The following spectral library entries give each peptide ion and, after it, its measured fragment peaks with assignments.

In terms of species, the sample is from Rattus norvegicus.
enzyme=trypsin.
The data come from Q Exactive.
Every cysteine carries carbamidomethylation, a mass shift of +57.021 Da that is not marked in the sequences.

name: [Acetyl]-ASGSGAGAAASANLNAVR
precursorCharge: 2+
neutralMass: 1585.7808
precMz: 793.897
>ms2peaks
110.071 [44]
129.102 [73]
130.086 [46]
147.112 [42]
159.076 [82]
175.119 [208] "y1"
183.077 [68] "b2-H2O"
185.129 [40]
201.124 [120]
229.118 [48]
240.098 [198] "b3-H2O"
242.150 [150]
258.109 [143] "b3"
271.103 [104]
274.103 [573]
317.144 [53] "a4"
327.130 [135] "b4-H2O"
335.151 [44]
342.140 [73]
345.140 [209] "b4"
355.234 [44]
359.192 [81]
360.153 [72]
366.140 [55]
381.151 [45]
384.151 [502] "b5-H2O"
399.162 [64]
402.162 [197] "b5"
417.088 [198]
427.193 [42]
428.271 [70]
459.266 [106] "y4"
470.200 [83]
473.200 [188] "b6"
482.220 [48]
488.208 [265]
530.221 [254] "b7"
539.238 [72]
541.237 [79]
545.266 [45]
559.249 [77]
572.353 [71] "y5"
667.285 [42]
672.302 [109] "b9"
686.392 [176] "y6"
751.412 [107]
757.429 [270] "y7"
796.336 [209]
844.462 [623] "y8"
855.940 [42]
911.369 [140]
915.500 [890] "y9"
969.507 [49] "y10-NH3"
986.535 [841] "y10"
1042.414 [180]
1057.580 [284] "y11"
1114.595 [1000] "y12"
1118.514 [66]
1129.438 [540]
1185.629 [124] "y13"
1200.477 [537]
1201.507 [179]
1231.640 [41]
1242.655 [189] "y14"
$$$$
Chance of being right: 99%

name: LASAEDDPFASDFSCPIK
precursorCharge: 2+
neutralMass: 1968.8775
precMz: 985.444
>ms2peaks
147.112 [85] "y1"
157.133 [81] "a2"
159.076 [135] "int AS"
169.096 [48]
175.178 [35]
183.150 [68]
185.129 [220] "b2"
194.699 [40]
201.086 [68] "int AE"
212.101 [49]
213.400 [45]
217.134 [73]
235.967 [46]
254.150 [113] "b3-H2O"
269.068 [46]
272.159 [94] "b3"
288.118 [80] "int SAE"
297.191 [41]
316.164 [106] "int PFA"
325.186 [58] "b4-H2O"
342.096 [54]
357.249 [263] "y3"
360.106 [85] "int EDD"
403.143 [64] "int SAED"
431.141 [66] "int AEDD"
454.231 [53] "b5-H2O"
456.980 [42]
517.282 [161] "y4"
604.313 [48] "y5"
647.280 [48]
751.383 [103] "y6"
819.958 [75]
866.404 [56] "y7"
953.434 [246] "y8"
1024.476 [243] "y9"
1115.065 [43]
1128.587 [58]
1171.551 [50] "y10"
1178.602 [112]
1179.119 [72]
1268.596 [1000] "y11"
1279.190 [76]
1383.612 [168] "y12"
1437.224 [53]
1498.640 [231] "y13"
1627.705 [126] "y14"
1698.711 [59] "y15"
$$$$
Chance of being right: 99%

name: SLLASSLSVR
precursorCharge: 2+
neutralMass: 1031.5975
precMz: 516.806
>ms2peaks
72.081 [56] "imm(V)"
84.081 [116]
86.097 [1000] "imm(L/I)"
88.040 [41]
101.071 [65]
102.055 [54]
104.053 [118]
110.072 [85]
120.081 [32]
127.050 [203]
129.102 [154]
130.086 [89]
136.075 [32]
145.061 [104]
147.113 [161]
157.133 [72]
159.092 [43]
171.113 [35]
173.128 [363] "a2"
175.119 [43] "y1"
185.128 [52]
189.069 [75]
197.129 [68]
201.123 [396] "b2"
215.140 [33]
216.098 [49]
231.061 [49]
242.113 [83]
244.129 [27]
260.197 [286]
270.072 [66]
286.176 [36]
288.082 [314]
302.153 [52]
310.115 [60]
314.208 [57] "b3"
345.214 [47]
355.160 [78]
359.202 [32]
361.219 [28] "y3"
373.210 [142]
423.198 [49]
444.320 [34]
473.348 [44]
486.291 [43]
545.366 [102]
548.302 [43]
561.333 [72] "y5"
584.353 [45]
605.301 [47]
614.386 [29]
632.397 [483]
648.367 [241] "y6"
661.387 [55]
719.404 [361] "y7"
732.429 [75]
742.383 [78]
745.482 [113]
813.419 [54]
832.489 [250] "y8"
860.508 [100]
876.026 [34]
902.524 [51]
910.510 [98]
$$$$
Chance of being right: 99%

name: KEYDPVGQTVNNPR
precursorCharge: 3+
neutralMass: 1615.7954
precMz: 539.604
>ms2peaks
120.080 [80]
136.075 [191] "imm(Y)"
159.076 [108]
169.133 [82]
186.087 [88] "int GQ"
207.112 [140]
245.482 [95]
258.143 [104] "b2"
260.121 [112]
272.171 [153] "y2"
280.649 [80]
468.040 [96]
490.228 [194]
500.257 [459] "y4"
536.238 [285] "b4"
557.264 [110]
599.328 [253] "y5"
617.703 [111]
622.284 [119]
633.286 [108] "b5"
700.374 [288] "y6"
712.066 [99]
732.352 [324] "b6"
824.590 [101]
867.440 [245] "y8-H2O"
885.450 [186] "y8"
1615.922 [1000]
$$$$
Chance of being right: 99%

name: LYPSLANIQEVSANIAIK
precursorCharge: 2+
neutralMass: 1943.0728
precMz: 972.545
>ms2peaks
136.075 [566] "imm(Y)"
138.526 [66]
147.112 [252] "y1"
157.134 [117]
167.081 [182] "int PS-H2O"
175.118 [150]
185.092 [458] "int PS"
200.140 [104]
208.789 [77]
212.103 [83]
230.387 [65]
236.123 [87]
242.185 [70] "y2-H2O"
249.159 [463] "a2"
260.197 [200] "y2"
273.119 [103] "int SAN"
277.154 [152] "b2"
280.165 [371] "int PSL-H2O"
298.175 [538] "int PSL"
301.342 [72]
331.234 [283] "y3"
339.201 [145]
341.218 [102]
369.214 [329] "int PSLA"
438.236 [142]
444.322 [130] "y4"
466.231 [246]
472.275 [102]
483.255 [259] "int PSLAN"
485.275 [89]
546.339 [79]
551.316 [90]
558.362 [164] "y5"
568.343 [147]
596.341 [307] "int PSLANI"
669.349 [106]
716.432 [501] "y7"
724.386 [78]
815.498 [469] "y8"
927.492 [87]
944.538 [424] "y9"
952.493 [138]
969.514 [157]
1005.518 [101]
1014.009 [87]
1040.554 [280]
1055.572 [346] "y10-NH3"
1058.489 [93]
1072.599 [999] "y10"
1140.615 [85]
1185.687 [345] "y11"
1299.732 [749] "y12"
1370.750 [530] "y13"
1667.923 [1000] "y16"
$$$$
Chance of being right: 99%